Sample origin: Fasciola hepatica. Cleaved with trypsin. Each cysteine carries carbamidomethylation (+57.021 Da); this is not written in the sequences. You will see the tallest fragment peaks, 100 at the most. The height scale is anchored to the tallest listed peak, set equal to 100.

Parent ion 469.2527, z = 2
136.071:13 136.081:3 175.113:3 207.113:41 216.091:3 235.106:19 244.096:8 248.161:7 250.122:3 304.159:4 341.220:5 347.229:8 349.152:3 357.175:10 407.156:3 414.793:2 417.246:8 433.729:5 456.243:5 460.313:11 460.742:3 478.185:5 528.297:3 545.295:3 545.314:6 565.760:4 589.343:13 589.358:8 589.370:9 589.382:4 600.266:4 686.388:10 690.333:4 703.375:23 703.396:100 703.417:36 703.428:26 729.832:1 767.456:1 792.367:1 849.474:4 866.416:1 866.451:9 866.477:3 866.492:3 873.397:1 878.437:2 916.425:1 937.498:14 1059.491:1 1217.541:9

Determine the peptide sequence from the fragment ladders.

With m/z 469.2527 and charge 2+, the precursor has a neutral mass of 936.491 Da.

From a start of water plus a proton (19.018), the y ions read from the C-terminal end:
y? 347.229: +328.211 = a gap (residues unknown)
y? 460.313: +113.084 = L/I
y? 589.358: +129.045 = E
y? 703.396: +114.038 = N
y? 866.451: +163.055 = Y
From the last y ion to the intact peptide (MH+): 71.05 = A

Reading from the N-terminal end, the b series starts at a proton (1.007):
b2 235.106: +234.099 = a gap, perhaps A + Y, or F + S, or H + P
b3 349.152: +114.046 = N
b4 478.185: +129.033 = E

Combined: AYNEL[328.211]. These steps give only the mass of each gap. Mass does not tell L from I, so L stands for either.

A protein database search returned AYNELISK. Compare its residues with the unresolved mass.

- ISK: calculated 328.211, observed 328.211
Total: 936.492 Da calculated, 936.491 Da from the precursor.

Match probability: 99%
Matched peaks:
703.396,y6
207.113,a2
235.106,b2
937.498,p
460.313,y4
357.175,int(NEL)
866.451,y7
589.358,y5
347.229,y3
433.729,y7^2
478.185,b4
349.152,b3
407.156,int(YNE)
460.742,p-17^2